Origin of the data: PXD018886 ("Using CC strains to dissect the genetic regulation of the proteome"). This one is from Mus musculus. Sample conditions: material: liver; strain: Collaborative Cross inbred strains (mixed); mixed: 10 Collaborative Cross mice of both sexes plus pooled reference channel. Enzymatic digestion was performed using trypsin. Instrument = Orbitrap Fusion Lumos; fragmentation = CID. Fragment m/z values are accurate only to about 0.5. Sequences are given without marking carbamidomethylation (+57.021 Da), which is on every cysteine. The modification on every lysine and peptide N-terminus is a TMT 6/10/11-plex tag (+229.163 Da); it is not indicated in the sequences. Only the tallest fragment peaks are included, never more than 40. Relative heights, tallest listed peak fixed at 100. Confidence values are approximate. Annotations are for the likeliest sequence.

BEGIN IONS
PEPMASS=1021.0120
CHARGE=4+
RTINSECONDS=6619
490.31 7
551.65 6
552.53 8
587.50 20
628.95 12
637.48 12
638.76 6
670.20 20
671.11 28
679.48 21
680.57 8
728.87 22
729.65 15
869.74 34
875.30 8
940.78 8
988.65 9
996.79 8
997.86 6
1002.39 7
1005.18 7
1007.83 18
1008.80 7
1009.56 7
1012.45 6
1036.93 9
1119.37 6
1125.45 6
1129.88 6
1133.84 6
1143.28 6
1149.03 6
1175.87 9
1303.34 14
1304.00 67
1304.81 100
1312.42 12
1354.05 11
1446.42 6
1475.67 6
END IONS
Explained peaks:
y4 637.48
y7 940.78
y16^3 670.20
y21^2 1304.00
y21^3 869.74
b8^2 587.50
b16^2 1036.93
Interpretation: M[Oxidation]LHFQEAATTVPPMCLLPNSHYEQVMTAFGGK selected as M+1 (tentative) / M[Oxidation]LHFQEAATTVPPMCLLPN[Deamidated]SHYEQVMTAFGGK (speculative)
The extra dalton could be deamidation or an isotope peak.